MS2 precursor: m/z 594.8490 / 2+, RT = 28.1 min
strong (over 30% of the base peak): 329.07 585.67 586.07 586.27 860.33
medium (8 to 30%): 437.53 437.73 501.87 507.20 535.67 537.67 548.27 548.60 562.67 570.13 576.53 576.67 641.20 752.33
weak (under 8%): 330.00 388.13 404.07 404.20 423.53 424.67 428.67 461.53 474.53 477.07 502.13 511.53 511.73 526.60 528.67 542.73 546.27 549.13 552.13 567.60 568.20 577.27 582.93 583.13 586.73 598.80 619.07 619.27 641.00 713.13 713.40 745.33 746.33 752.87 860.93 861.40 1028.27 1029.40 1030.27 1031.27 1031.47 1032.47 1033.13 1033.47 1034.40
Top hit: [+304.2071]-VK[+114.0317]VDGPR (confidence 70%)
Neutral mass: 1187.683 Da
Peak assignments: 329.07 is y3 | 404.20 is b1 | 585.67 is precursor-18^2 | 745.33 is b3 | 860.33 is b4

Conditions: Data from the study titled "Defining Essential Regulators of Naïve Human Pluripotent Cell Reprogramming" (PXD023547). The sample analysed here came from Homo sapiens. The study identifies regulators of human primed-to-naïve pluripotent stem cell reprogramming using a genome-wide CRISPR screen. The mass spectrometry part uses qPLEX-RIME to compare chromatin-bound interactors of the PRC1.3 subunit PCGF3 in primed cells, primed cells after 48 hours in 5i/L/A reprogramming medium, naïve cells and primed cells lacking PCGF3/5, multiplexed with TMT 16-plex. Sample details: material: pluripotent stem cell chromatin; extract: anti-PCGF3+5 chromatin immunoprecipitation (RIME). Cleavage enzyme: trypsin. Instrument = Orbitrap Fusion Lumos; fragmentation = CID. The fragment scans are low resolution (about ±0.5 m/z).